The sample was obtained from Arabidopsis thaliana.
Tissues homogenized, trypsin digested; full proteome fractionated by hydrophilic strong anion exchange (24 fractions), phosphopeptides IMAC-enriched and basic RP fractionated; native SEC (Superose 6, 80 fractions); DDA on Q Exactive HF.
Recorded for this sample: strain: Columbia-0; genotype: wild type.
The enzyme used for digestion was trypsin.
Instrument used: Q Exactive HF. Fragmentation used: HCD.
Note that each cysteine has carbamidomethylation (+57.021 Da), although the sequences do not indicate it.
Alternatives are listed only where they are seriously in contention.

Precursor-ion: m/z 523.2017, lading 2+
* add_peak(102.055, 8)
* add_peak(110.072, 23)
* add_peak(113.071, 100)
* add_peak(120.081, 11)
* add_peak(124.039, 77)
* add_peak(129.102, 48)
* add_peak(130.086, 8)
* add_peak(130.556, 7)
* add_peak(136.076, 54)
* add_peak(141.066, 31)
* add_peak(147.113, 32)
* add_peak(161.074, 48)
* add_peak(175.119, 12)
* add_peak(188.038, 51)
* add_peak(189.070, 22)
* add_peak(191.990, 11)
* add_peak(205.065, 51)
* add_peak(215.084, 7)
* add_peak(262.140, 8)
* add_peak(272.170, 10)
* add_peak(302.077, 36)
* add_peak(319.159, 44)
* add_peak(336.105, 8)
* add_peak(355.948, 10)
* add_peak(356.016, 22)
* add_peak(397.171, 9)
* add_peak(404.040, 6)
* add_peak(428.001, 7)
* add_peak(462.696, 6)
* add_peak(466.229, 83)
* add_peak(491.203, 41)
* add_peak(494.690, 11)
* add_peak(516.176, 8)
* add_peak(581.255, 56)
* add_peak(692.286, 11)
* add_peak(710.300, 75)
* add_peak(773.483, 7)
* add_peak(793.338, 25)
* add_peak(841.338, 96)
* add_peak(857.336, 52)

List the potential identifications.
GM[Oxidation]MEDFGDK
Confidence: 90%
Alternatives: GMM[Oxidation]EDFGDK [5%]

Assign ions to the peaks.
[(841.338, "y7"), (466.229, "y4"), (710.300, "y6"), (581.255, "y5"), (205.065, "b2"), (129.102, "y1-H2O"), (319.159, "y3"), (491.203, "precursor-CH4SO^2"), (147.113, "y1"), (141.066, "b2-CH4SO"), (692.286, "y6-H2O"), (120.081, "imm F"), (494.690, "y8^2"), (262.140, "y2"), (516.176, "b5-CH4SO"), (336.105, "b3"), (130.086, "y1-NH3"), (102.055, "imm E"), (462.696, "y8-CH4SO^2")]

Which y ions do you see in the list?
y1, y2, y3, y4, y5, y6, y7 and y8.

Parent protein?
Binding protein (SMEK1, F4JC31), residues 435 to 443 (shared; other genes: 4).